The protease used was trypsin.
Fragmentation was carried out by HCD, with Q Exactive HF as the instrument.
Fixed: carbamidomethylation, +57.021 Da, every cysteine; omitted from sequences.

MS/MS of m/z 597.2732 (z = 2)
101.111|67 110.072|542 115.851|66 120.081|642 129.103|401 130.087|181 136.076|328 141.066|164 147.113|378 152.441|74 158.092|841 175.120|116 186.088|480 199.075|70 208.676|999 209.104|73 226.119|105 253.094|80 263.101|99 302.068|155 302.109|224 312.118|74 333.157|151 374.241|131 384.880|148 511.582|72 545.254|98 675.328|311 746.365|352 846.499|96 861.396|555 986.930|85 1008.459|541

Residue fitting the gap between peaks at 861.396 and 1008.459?
The gap equals 147.063 and corresponds to phenylalanine (F), which has a residue mass of 147.068.

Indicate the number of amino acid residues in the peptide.
The peptide has 12 residues.

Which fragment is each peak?
* 147.113 = y1
* 374.241 = y4
* 675.328 = y7
* 746.365 = y8
* 861.396 = y9
* 1008.459 = y10
* 186.088 = b2
* 333.157 = b3
* 129.103 = y1-H2O
* 130.087 = y1-NH3
* 158.092 = a2
* 263.101 = int FD
* 120.081 = immonium F

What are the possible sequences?
NAFDAGEDGLGK
Posterior probability: 99%

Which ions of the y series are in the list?
y1, y4, y7, y8, y9 and y10.